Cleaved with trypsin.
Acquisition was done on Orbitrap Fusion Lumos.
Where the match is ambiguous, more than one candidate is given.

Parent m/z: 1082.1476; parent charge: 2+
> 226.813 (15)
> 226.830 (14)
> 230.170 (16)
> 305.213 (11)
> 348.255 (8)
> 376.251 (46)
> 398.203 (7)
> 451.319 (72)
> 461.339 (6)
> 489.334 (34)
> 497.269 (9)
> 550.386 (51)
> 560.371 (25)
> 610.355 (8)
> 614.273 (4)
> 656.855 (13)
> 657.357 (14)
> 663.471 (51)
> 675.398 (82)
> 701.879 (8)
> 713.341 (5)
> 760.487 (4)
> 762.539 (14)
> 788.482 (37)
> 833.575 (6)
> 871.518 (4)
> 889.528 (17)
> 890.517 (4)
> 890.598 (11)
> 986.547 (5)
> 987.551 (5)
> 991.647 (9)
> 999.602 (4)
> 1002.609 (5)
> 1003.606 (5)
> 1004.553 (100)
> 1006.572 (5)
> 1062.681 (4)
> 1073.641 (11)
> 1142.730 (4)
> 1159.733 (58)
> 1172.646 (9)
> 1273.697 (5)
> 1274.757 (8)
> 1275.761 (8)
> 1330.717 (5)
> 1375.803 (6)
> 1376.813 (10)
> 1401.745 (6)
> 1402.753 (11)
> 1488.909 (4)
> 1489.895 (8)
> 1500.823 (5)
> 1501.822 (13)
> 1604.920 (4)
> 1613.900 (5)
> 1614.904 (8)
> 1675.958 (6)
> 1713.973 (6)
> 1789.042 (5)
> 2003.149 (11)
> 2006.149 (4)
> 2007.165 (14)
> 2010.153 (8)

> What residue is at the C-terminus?
Lysine, written K.

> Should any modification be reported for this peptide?
Yes, modified as follows: a TMTpro tag on the N-terminus and a TMTpro tag on K16.

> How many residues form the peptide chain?
16 residues in total.

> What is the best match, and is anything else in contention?
1. [+304.2071]-ALADITDPATGAVIVK[+304.2071] (0.99)

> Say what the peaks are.
305.213 = intact tag | 348.255 = a1 | 376.251 = b1 | 398.203 = internal-PATGA | 451.319 = y1 | 461.339 = a2 | 489.334 = b2 | 497.269 = internal-PATGAV | 550.386 = y2 | 560.371 = b3 | 663.471 = y3 | 675.398 = b4 | 760.487 = a5 | 762.539 = y4 | 788.482 = b5 | 833.575 = y5 | 871.518 = b6-H2O | 889.528 = b6 | 890.598 = y6 | 986.547 = b7-H2O | 987.551 = b7-H2O isotope | 991.647 = y7 | 1004.553 = b7 | 1062.681 = y8 | 1073.641 = p-NH3++ | 1159.733 = y9 | 1172.646 = b9 | 1273.697 = b10 | 1274.757 = y10 | 1275.761 = y10 isotope | 1330.717 = b11 | 1375.803 = y11 | 1401.745 = b12 | 1500.823 = b13 | 1613.900 = b14 | 1614.904 = b14 isotope

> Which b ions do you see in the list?
b1, b2, b3, b4, b5, b6, b7, b9, b10, b11, b12, b13 and b14.